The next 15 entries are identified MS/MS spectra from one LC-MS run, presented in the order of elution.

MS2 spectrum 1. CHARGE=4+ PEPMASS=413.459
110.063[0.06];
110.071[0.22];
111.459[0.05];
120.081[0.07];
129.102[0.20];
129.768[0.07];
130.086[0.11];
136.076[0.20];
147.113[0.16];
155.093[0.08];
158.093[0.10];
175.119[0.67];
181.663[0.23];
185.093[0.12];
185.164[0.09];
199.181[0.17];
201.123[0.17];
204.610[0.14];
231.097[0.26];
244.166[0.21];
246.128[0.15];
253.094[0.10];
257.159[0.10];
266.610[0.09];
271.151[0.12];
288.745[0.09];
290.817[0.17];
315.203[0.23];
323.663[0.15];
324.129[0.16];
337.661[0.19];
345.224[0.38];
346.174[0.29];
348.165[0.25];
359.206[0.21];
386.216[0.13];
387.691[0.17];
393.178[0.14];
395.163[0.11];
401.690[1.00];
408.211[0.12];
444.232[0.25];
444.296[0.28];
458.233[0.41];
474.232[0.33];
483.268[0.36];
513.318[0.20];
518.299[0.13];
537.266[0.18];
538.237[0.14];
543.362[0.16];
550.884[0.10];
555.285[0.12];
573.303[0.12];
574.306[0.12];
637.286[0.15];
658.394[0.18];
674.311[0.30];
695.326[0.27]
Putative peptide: NRHEHQLVVDTM(+15.99)R (confidence 0.99)
Measured neutral mass: 1649.807 Da
Peak identities: 401.690 -> b6(2+), 175.119 -> y1, 458.233 -> b7(2+), 474.232 -> y4-CH4SO, 674.311 -> b5, 110.071 -> immonium H, 359.206 -> y3-CH4SO, 337.661 -> b5(2+), 637.286 -> y5, 204.610 -> b3(2+), 538.237 -> y4, 393.178 -> b6-NH3(2+), 271.151 -> b2, 408.211 -> b3, 573.303 -> y5-CH4SO, 158.093 -> y1-NH3

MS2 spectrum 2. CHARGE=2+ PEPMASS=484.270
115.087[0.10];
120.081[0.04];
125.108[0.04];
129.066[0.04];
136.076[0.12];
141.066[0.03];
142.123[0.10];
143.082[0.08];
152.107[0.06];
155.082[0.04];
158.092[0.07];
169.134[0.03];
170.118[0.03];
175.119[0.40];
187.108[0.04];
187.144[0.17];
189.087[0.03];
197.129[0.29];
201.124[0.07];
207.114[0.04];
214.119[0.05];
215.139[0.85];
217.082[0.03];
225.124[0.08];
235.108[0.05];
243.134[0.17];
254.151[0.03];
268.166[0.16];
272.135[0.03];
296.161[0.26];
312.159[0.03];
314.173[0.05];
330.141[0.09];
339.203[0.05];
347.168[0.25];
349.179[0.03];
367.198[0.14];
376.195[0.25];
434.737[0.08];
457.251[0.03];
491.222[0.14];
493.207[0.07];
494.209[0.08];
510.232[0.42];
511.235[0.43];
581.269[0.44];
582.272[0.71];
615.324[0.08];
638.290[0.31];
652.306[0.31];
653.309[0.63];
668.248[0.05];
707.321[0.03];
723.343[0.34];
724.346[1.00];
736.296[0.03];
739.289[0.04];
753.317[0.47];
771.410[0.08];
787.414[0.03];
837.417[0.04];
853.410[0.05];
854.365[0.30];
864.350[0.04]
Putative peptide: VPGVGTGAPGR (confidence 0.90)
Measured neutral mass: 966.525 Da
Peak identities: 175.119 -> y1, 197.129 -> b2, 615.324 -> y7, 771.410 -> y9, 434.737 -> y10(2+), 158.092 -> y1-NH3, 169.134 -> a2, 254.151 -> b3, 457.251 -> y5
Further peaks fit a co-eluting peptide: ELAAAYGDR/2 at m/z 483.24, with 243.134 -> b2, 314.173 -> b3, 347.168 -> y3, 510.232 -> y4, 581.269 -> y5, 652.306 -> y6, 723.343 -> y7

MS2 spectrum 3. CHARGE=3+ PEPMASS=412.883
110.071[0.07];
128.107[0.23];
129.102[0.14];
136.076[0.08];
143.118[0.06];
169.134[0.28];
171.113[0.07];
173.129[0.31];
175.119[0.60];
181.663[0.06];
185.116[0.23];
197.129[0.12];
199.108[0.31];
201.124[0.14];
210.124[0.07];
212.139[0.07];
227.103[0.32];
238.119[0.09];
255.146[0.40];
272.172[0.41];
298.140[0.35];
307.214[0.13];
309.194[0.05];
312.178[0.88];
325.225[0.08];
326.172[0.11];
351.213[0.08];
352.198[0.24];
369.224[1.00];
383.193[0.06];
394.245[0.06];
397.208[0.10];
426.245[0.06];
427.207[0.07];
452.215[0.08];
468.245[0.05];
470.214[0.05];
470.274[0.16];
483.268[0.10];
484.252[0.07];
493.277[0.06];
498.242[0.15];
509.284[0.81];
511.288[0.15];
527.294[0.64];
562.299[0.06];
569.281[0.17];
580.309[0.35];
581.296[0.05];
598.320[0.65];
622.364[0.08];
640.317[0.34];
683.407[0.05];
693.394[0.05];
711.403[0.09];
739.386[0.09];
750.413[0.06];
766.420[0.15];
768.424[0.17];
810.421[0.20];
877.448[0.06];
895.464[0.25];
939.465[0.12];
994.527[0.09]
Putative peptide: VTPEAVAAADHR (confidence 0.99)
Measured neutral mass: 1235.627 Da
Peak identities: 312.178 -> y2, 175.119 -> y1, 298.140 -> internal-PEA, 640.317 -> y6, 173.129 -> a2, 569.281 -> y5, 498.242 -> y4, 201.124 -> b2, 939.465 -> y9, 397.208 -> internal-PEAV, 427.207 -> y3, 110.071 -> immonium H, 468.245 -> internal-PEAVA
Further peaks fit a co-eluting peptide: KPVEGSLGTPPR/3 at m/z 413.24, with 272.172 -> y2, 325.225 -> b3, 369.224 -> y3, 470.274 -> y4, 511.288 -> b5, 527.294 -> y5, 598.320 -> b6, 711.403 -> b7, 768.424 -> b8

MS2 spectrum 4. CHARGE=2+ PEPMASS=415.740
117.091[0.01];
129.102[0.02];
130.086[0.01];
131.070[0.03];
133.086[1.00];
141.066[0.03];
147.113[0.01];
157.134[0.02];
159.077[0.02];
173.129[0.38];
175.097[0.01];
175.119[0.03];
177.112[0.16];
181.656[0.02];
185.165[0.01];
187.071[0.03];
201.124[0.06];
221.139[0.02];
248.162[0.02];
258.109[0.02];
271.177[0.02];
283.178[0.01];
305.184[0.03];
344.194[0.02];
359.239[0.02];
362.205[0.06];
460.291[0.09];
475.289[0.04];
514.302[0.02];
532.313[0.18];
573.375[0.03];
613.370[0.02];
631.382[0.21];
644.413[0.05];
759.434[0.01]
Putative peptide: ADALTAIR (confidence 0.90)
Measured neutral mass: 829.465 Da
Peak identities: 460.291 -> y4, 644.413 -> y6, 175.119 -> y1, 573.375 -> y5, 187.071 -> b2, 159.077 -> a2, 271.177 -> y2-NH3, 258.109 -> b3, 359.239 -> y3, 759.434 -> y7
Further peaks fit a co-eluting peptide: SLVGLGGTK/2 at m/z 416.25, with 147.113 -> y1, 201.124 -> b2, 248.162 -> y2, 305.184 -> y3, 362.205 -> y4, 475.289 -> y5, 532.313 -> y6, 631.382 -> y7

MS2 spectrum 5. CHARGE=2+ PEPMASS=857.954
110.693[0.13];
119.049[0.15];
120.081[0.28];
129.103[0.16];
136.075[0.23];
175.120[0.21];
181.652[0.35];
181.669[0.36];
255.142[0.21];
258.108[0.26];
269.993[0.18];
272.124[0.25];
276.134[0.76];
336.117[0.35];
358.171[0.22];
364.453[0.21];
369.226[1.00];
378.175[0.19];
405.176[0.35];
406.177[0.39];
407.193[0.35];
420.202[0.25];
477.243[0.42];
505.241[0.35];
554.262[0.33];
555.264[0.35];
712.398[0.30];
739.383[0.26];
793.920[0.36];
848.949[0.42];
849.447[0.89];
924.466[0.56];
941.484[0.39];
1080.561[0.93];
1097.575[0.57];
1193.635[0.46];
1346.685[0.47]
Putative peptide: AGYGGVIGVGQGSSRPPR (confidence 0.90)
Measured neutral mass: 1713.893 Da
Peak identities: 369.226 -> y3, 1080.561 -> y11-NH3, 849.447 -> parent-NH3(2+), 1097.575 -> y11, 924.466 -> y9-NH3, 1346.685 -> b15, 1193.635 -> y12-NH3, 477.243 -> a6, 848.949 -> parent-H2O(2+), 406.177 -> b5, 941.484 -> y9, 793.920 -> y16(2+), 505.241 -> b6, 712.398 -> y15(2+), 739.383 -> y7-NH3, 136.075 -> immonium Y, 175.120 -> y1, 255.142 -> y2-NH3

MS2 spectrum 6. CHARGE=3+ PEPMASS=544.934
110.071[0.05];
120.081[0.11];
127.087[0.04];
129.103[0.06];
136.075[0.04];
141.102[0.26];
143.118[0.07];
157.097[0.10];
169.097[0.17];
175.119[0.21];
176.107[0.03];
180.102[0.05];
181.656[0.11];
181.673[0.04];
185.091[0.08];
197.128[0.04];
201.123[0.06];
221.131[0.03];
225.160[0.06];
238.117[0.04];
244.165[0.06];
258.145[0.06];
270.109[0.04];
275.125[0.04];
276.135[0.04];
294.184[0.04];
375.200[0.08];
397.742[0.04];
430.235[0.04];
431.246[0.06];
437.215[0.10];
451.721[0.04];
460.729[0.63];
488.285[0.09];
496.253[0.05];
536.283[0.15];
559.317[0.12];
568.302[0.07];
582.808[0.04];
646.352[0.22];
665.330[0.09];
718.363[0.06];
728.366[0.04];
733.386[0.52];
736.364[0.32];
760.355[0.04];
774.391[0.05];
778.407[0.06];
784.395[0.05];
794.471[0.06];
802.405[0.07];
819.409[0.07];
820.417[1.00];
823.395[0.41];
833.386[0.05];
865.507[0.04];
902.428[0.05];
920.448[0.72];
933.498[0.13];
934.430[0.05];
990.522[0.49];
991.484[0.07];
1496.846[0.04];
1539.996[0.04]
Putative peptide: IM(+15.99)GSSM(+15.99)EALIHHFK (confidence 0.90)
Measured neutral mass: 1631.780 Da
Peak identities: 120.081 -> immonium F, 568.302 -> y4, 794.471 -> y6, 129.103 -> y1-H2O, 431.246 -> y3, 110.071 -> immonium H, 865.507 -> y7, 294.184 -> y2, 197.128 -> b2-CH4SO, 760.355 -> y13(2+), 397.742 -> y6(2+)
Further peaks fit a co-eluting peptide: PAPSAEVFDR/2 at m/z 544.77, with 169.097 -> b2, 175.119 -> y1, 437.215 -> y3, 536.283 -> y4, 665.330 -> y5, 736.364 -> y6, 823.395 -> y7, 920.448 -> y8, 991.484 -> y9

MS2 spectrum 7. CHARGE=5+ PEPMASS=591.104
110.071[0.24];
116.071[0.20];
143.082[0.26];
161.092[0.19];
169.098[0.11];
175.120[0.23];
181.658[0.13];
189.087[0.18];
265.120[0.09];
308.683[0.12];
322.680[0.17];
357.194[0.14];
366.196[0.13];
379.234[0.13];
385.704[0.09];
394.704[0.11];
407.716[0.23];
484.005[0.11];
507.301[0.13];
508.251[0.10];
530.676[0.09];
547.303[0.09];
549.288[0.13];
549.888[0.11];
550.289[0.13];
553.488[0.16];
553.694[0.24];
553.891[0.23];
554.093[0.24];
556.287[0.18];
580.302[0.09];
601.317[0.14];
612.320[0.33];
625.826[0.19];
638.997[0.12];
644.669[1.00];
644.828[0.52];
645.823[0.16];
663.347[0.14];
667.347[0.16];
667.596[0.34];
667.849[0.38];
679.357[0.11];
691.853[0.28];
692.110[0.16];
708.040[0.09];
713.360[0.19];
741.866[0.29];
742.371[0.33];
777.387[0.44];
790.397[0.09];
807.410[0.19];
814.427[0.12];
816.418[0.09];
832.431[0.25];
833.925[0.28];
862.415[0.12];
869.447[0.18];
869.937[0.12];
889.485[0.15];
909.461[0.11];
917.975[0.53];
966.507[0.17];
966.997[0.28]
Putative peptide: STPPALAGHSTPPALAGHSTLC(+57.02)GRPVAGDR (confidence 0.90)
Measured neutral mass: 2950.484 Da
Peak identities: 644.669 -> y19(3+), 917.975 -> y18(2+), 644.828 -> y12(2+), 777.387 -> y15(2+), 612.320 -> y18(3+), 742.371 -> y14(2+) isotope, 741.866 -> y14(2+), 833.925 -> y16(2+), 832.431 -> b9, 110.071 -> immonium H, 554.093 -> y28(5+) 3rd isotope, 553.694 -> y28(5+) isotope, 407.716 -> b9-H2O(2+), 553.891 -> y28(5+) 2nd isotope, 175.120 -> y1, 713.360 -> y13(2+), 161.092 -> a2, 869.447 -> y17(2+), 189.087 -> b2, 556.287 -> y16(3+), 966.507 -> y19(2+), 553.488 -> y28(5+), 601.317 -> y11(2+), 550.289 -> b12-H2O(2+), 379.234 -> internal-PPAL, 814.427 -> b9-H2O, 909.461 -> y18-NH3(2+), 169.098 -> internal-PA, 547.303 -> internal-PALAGH

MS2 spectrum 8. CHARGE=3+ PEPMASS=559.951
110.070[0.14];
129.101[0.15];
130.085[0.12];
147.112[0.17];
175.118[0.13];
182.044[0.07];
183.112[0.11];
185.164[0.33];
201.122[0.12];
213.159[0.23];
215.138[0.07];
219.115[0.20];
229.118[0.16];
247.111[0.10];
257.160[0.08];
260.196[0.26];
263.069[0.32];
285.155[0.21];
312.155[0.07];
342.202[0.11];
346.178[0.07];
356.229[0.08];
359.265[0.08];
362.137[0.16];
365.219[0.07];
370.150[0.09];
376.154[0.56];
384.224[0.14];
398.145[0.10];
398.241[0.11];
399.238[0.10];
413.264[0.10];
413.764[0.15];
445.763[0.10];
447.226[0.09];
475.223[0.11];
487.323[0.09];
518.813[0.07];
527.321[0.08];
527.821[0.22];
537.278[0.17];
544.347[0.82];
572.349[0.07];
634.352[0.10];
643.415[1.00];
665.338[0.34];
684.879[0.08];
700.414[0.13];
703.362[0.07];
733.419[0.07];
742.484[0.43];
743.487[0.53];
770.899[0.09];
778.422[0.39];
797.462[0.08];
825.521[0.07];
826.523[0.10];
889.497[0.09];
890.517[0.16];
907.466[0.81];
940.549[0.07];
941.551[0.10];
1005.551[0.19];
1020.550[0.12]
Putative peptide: M(+15.99)YADRDLPGAGGLAVR (confidence 0.90)
Measured neutral mass: 1676.831 Da
Peak identities: 175.118 -> y1, 700.414 -> y8, 342.202 -> y8-NH3(2+), 399.238 -> y9(2+), 257.160 -> y2-NH3, 797.462 -> y9, 572.349 -> y6
Further peaks fit a co-eluting peptide: LDM(+15.99)VVGGAVLK/2 at m/z 559.32, with 147.112 -> y1, 229.118 -> b2, 260.196 -> y2, 359.265 -> y3, 376.154 -> b3, 475.223 -> b4, 487.323 -> y5, 544.347 -> y6, 643.415 -> y7, 742.484 -> y8

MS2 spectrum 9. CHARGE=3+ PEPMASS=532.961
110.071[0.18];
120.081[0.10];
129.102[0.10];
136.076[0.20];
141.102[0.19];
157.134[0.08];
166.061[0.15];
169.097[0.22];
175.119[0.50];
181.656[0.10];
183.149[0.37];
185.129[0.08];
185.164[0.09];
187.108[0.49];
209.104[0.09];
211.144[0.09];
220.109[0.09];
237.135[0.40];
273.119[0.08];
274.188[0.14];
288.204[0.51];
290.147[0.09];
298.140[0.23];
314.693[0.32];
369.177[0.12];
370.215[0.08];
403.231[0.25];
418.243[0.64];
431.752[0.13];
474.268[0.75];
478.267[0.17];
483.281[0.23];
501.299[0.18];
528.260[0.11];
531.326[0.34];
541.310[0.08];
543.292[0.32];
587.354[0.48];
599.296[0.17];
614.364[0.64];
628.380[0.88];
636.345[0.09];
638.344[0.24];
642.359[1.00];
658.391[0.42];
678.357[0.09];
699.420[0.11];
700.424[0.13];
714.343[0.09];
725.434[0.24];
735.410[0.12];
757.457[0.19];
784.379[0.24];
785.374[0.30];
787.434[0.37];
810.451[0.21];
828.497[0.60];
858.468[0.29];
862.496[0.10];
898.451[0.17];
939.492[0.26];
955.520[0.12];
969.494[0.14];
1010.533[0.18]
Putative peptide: IRESGVPAEALALDR (confidence 0.99)
Measured neutral mass: 1595.861 Da
Peak identities: 642.359 -> b6, 474.268 -> y4, 614.364 -> a6, 175.119 -> y1, 587.354 -> y5, 658.391 -> y6, 787.434 -> y7, 543.292 -> b5, 858.468 -> y8, 939.492 -> b9, 403.231 -> y3, 298.140 -> internal-PAE, 810.451 -> b8, 1010.533 -> b10, 478.267 -> y9(2+), 955.520 -> y9, 369.177 -> internal-PAEA, 290.147 -> y2, 273.119 -> y2-NH3
Further peaks fit a co-eluting peptide: YNIHANALAPIAATR/3 at m/z 532.63, with 418.243 -> y4, 528.260 -> b4, 531.326 -> y5, 599.296 -> b5, 628.380 -> y6, 699.420 -> y7, 784.379 -> b7

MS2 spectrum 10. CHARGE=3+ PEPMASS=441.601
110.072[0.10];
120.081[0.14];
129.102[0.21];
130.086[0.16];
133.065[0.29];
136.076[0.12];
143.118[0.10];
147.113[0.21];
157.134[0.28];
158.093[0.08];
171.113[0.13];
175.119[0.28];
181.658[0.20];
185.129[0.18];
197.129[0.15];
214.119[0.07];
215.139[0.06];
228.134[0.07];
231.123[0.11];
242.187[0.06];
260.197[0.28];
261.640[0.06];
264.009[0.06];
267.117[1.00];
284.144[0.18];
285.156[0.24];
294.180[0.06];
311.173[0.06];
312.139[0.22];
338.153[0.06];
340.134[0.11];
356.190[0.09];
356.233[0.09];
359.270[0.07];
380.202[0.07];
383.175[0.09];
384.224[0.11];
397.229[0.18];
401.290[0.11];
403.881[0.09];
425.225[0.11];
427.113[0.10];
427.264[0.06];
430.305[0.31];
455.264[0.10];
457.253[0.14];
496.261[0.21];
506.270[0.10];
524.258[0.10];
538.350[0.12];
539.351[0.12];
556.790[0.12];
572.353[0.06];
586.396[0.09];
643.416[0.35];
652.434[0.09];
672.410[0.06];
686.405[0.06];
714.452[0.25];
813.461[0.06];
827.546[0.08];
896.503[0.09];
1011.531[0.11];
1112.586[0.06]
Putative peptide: MVPAPLLAELIR (confidence 0.85)
Measured neutral mass: 1321.781 Da
Peak identities: 175.119 -> y1, 714.452 -> y6, 496.261 -> b5, 401.290 -> y3, 827.546 -> y7, 158.093 -> y1-NH3

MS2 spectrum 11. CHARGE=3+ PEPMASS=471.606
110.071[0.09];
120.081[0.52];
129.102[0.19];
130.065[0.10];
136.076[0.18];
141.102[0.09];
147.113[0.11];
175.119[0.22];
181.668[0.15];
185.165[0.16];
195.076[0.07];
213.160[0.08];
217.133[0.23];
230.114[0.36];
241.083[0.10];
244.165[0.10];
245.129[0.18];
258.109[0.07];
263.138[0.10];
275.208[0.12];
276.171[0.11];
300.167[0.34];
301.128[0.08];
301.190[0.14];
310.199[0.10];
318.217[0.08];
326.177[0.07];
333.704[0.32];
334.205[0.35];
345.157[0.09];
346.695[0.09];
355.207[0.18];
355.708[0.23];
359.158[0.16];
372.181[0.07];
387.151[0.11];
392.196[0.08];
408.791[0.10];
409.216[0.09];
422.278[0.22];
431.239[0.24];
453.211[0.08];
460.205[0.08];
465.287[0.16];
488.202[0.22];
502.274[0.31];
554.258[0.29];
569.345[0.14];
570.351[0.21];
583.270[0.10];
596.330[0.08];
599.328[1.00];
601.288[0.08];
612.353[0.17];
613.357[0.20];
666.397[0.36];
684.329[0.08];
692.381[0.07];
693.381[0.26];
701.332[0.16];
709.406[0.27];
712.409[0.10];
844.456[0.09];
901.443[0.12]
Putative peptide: LVVANGFLPAAQGR (confidence 0.90)
Measured neutral mass: 1411.796 Da
Peak identities: 599.328 -> y6, 120.081 -> immonium F, 300.167 -> y6(2+), 502.274 -> y5, 431.239 -> y4, 175.119 -> y1, 185.165 -> a2, 712.409 -> y7, 213.160 -> b2

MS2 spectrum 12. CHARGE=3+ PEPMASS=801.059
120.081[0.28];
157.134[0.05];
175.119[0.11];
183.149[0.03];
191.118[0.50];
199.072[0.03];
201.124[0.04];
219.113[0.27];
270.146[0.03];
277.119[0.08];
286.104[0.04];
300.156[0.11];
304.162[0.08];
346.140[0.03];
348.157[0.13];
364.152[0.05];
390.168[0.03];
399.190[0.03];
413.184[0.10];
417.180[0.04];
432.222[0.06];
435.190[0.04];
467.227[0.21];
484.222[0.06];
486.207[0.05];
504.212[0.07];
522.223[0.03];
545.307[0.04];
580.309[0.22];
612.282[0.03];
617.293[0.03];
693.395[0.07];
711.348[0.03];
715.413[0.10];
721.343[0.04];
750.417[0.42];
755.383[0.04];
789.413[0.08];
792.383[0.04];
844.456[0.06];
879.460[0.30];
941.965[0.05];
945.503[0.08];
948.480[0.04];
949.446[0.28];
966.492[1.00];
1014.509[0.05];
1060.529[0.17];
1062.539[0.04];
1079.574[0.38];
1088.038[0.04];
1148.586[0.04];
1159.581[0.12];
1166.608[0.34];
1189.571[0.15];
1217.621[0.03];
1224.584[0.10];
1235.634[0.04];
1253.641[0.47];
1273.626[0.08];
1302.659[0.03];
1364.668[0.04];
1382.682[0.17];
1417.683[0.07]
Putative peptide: EPFGAQVYHVNPIC(+57.02)GDEVTLR (confidence 0.90)
Measured neutral mass: 2400.155 Da
Peak identities: 120.081 -> immonium F, 949.446 -> y8, 1159.581 -> y10, 175.119 -> y1, 413.184 -> b4-H2O, 1224.584 -> b11-H2O, 789.413 -> y7, 1273.626 -> y11, 484.222 -> b5-H2O, 1014.509 -> y18(2+), 941.965 -> y16-NH3(2+), 755.383 -> y13(2+), 1062.539 -> y9, 1088.038 -> y19(2+), 711.348 -> b7-H2O, 612.282 -> b6-H2O
Further peaks fit a co-eluting peptide: AFESSLSEGLLYER/2 at m/z 800.90, with 219.113 -> b2, 304.162 -> y2, 348.157 -> b3, 435.190 -> b4, 467.227 -> y3, 522.223 -> b5, 580.309 -> y4, 693.395 -> y5, 750.417 -> y6, 879.460 -> y7, 966.492 -> y8, 1079.574 -> y9, 1166.608 -> y10, 1253.641 -> y11, 1382.682 -> y12

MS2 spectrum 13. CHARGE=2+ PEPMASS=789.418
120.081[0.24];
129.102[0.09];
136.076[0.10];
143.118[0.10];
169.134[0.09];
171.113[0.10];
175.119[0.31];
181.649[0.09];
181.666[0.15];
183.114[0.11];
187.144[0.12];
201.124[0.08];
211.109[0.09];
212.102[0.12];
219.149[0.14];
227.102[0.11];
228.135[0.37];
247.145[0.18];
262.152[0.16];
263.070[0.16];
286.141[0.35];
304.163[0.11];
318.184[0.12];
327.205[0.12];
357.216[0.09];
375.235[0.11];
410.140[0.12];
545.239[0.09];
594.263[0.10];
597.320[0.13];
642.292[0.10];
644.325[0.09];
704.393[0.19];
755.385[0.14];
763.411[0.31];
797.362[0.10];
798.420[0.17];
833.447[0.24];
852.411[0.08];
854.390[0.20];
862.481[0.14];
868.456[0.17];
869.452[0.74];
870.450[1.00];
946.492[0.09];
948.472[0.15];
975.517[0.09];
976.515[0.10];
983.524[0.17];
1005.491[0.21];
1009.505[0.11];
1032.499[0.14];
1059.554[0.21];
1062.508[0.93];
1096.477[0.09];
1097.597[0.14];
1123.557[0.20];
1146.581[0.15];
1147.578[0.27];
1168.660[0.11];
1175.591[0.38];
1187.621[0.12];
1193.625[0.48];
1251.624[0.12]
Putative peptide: GLDVPEVLLSGDHAR (confidence 0.99)
Measured neutral mass: 1576.821 Da
Peak identities: 1193.625 -> y11, 286.141 -> b3, 175.119 -> y1, 868.456 -> y8, 755.385 -> y7, 597.320 -> y11(2+), 171.113 -> b2, 642.292 -> y6, 143.118 -> a2
Further peaks fit a co-eluting peptide: AC(+57.02)ATEPTGM(+15.99)SAVLGGDETEVLSR/3 at m/z 789.70, with 262.152 -> y2, 375.235 -> y3, 704.393 -> y6, 1005.491 -> y9, 1062.508 -> y10, 1175.591 -> y11

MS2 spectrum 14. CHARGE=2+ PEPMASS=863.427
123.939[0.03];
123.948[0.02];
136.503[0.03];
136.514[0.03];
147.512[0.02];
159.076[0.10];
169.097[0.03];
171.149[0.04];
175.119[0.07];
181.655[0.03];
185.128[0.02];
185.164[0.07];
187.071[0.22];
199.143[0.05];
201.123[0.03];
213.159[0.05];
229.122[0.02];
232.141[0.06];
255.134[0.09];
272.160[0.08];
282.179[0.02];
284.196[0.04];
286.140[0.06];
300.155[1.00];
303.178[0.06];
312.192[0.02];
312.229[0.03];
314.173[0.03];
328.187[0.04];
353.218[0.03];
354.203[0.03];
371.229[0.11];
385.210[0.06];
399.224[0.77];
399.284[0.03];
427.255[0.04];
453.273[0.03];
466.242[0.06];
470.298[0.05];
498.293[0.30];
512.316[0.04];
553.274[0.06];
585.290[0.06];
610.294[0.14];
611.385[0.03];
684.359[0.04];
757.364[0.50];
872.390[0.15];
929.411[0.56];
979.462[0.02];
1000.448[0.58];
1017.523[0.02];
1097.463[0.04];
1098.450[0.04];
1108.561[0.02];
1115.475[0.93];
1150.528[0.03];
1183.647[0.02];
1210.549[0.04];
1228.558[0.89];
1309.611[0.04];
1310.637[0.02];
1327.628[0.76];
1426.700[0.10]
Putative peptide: DALVVIDAGDFGSYAGR (confidence 0.99)
Measured neutral mass: 1724.839 Da
Peak identities: 300.155 -> b3, 1115.475 -> y11, 1228.558 -> y12, 399.224 -> b4, 1327.628 -> y13, 1000.448 -> y10, 929.411 -> y9, 757.364 -> y7, 498.293 -> b5, 187.071 -> b2, 872.390 -> y8, 610.294 -> y6, 371.229 -> a4, 159.076 -> a2, 1426.700 -> y14, 272.160 -> a3, 175.119 -> y1, 185.164 -> internal-LV-CO, 232.141 -> y2, 466.242 -> y4, 553.274 -> y5, 303.178 -> y3, 470.298 -> a5, 199.143 -> internal-VV, 213.159 -> internal-LV, 328.187 -> internal-VID, 171.149 -> internal-VV-CO, 1210.549 -> y12-H2O, 427.255 -> internal-VVID, 1098.450 -> y11-NH3, 1309.611 -> y13-H2O, 1097.463 -> y11-H2O, 284.196 -> internal-ALV, 312.229 -> internal-LVV, 185.128 -> internal-AL

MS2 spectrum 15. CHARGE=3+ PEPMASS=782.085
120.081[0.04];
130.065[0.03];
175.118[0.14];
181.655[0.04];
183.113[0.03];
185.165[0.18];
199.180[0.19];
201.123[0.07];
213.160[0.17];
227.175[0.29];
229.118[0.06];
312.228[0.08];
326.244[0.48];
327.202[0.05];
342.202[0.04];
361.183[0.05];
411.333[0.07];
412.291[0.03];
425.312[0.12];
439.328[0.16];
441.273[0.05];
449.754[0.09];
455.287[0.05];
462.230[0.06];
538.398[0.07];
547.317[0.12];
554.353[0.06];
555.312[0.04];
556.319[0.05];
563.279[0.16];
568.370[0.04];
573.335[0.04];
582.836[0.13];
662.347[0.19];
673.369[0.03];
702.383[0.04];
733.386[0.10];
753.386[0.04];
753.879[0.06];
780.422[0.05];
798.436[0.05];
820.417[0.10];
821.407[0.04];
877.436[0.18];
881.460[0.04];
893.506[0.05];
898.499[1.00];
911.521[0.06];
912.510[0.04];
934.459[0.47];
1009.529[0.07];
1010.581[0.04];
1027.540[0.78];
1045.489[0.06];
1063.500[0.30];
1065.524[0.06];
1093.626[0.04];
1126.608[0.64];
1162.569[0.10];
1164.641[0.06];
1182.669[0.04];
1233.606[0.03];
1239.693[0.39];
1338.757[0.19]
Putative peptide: VLGGIDVGSLVTAVEGGSAVTTGER (confidence 0.99)
Measured neutral mass: 2343.233 Da
Peak identities: 934.459 -> y10, 1063.500 -> y11, 662.347 -> y6, 877.436 -> y9, 185.165 -> a2, 213.160 -> b2, 563.279 -> y5, 175.118 -> y1, 733.386 -> y7, 1162.569 -> y12, 820.417 -> y8, 1009.529 -> y21(2+), 911.521 -> b10, 462.230 -> y4, 1045.489 -> y11-H2O, 798.436 -> b9, 893.506 -> b10-H2O, 780.422 -> b9-H2O, 361.183 -> y3, 327.202 -> b4, 1182.669 -> b13, 555.312 -> b6, 1010.581 -> b11, 1093.626 -> b12-H2O, 1233.606 -> y13
Further peaks fit a co-eluting peptide: LIVLVEPVEAIVDR/2 at m/z 782.97, with 227.175 -> b2, 326.244 -> b3, 439.328 -> b4, 538.398 -> b5, 573.335 -> y5, 898.499 -> y8, 1027.540 -> y9, 1126.608 -> y10, 1239.693 -> y11, 1338.757 -> y12

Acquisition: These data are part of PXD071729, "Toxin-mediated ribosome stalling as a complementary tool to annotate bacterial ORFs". The sample was sourced from Mycobacterium tuberculosis H37Rv. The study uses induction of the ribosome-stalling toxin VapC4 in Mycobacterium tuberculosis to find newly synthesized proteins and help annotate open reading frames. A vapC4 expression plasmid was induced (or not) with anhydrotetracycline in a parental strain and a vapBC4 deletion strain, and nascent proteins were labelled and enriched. Proteins were digested with trypsin. Mass spectrometer used: Orbitrap Eclipse.